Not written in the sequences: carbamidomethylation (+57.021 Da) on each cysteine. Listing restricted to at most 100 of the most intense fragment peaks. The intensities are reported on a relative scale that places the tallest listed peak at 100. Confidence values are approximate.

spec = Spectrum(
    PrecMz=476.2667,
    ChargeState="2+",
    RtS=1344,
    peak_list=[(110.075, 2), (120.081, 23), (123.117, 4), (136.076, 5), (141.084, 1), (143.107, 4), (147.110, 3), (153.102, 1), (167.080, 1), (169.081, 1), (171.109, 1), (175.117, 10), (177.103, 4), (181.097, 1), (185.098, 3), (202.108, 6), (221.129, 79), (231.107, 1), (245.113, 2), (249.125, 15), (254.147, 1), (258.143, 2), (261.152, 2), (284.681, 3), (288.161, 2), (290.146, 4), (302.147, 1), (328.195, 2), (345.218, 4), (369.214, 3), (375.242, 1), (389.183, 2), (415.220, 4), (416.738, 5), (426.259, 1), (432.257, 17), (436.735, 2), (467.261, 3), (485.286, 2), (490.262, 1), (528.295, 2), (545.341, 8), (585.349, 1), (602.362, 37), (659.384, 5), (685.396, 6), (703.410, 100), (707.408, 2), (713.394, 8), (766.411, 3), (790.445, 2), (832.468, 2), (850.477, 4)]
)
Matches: {"TFTGLSGLR": "near certain, 99%"}
Error: +0.3 ppm; Matched intensity: 77%; Bond coverage: 6 of 8; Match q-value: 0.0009; Protein's organism: Homo sapiens; Measured neutral mass: 950.519 Da; Order taken from the database: S6-L8
Marked peaks:
703.410,y7
221.129,a2
602.362,y6
120.081,imm. F
432.257,y4
249.125,b2
175.117,y1
545.341,y5
685.396,y7-H2O
416.738,y8-H2O(2+)
850.477,y8
467.261,prec-H2O(2+)
832.468,y8-H2O
328.195,y3-NH3
389.183,b4-H2O
258.143,internal GLS

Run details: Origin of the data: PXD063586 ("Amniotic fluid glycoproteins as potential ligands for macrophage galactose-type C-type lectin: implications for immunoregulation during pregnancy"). The biological source of the sample is Homo sapiens. Sample conditions: material: amniotic fluid. The proteins had been digested by trypsin. Instrument for these spectra: Orbitrap Exploris 480.